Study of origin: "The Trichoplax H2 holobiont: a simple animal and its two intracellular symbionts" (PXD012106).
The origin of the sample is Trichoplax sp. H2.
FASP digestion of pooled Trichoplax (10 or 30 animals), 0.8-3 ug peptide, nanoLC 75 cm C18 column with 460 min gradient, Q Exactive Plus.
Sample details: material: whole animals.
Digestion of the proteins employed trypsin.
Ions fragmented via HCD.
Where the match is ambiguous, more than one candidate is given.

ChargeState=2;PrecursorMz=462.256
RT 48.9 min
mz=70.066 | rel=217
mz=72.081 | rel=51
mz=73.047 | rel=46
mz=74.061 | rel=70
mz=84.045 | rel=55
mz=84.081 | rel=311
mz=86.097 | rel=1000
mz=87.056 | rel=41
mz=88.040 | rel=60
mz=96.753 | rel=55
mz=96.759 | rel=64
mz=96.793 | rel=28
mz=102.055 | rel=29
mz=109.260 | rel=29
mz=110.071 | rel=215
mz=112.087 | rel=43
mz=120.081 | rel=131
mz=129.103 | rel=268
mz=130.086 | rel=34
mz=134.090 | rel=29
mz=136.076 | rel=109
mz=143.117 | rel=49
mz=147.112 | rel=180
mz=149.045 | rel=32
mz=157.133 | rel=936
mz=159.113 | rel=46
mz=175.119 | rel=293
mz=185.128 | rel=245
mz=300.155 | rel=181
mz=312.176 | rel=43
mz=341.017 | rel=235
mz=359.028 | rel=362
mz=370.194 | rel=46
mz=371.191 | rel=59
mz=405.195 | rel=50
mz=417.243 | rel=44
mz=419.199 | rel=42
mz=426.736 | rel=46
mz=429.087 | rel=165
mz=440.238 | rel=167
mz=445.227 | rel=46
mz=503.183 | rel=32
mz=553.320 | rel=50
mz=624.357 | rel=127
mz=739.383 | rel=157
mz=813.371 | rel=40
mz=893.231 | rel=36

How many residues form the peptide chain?
It has 8 residues.

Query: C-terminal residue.
Residue: arginine (R).

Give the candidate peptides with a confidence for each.
ALDAIQHR
Confidence: 0.99

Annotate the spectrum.
84.045  Q-17 immonium
86.097  L/I immonium
88.040  D immonium
110.071  H immonium
112.087  R-17 immonium
157.133  a2
175.119  y1
185.128  b2
300.155  b3
312.176  y2
370.194  y6^2
371.191  b4
426.736  y7^2
440.238  y3
553.320  y4
624.357  y5
739.383  y6

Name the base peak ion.
Ion: L/I immonium. m/z: 86.097. Corresponds to the immonium ion of leucine or isoleucine.

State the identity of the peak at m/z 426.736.
The ion at m/z 426.736 is y7^2, corresponding to the last 7 residues (LDAIQHR), charge 2+.

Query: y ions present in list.
y1, y2, y3, y4, y5, y6 and y7.

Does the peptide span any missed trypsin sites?
Count: 0.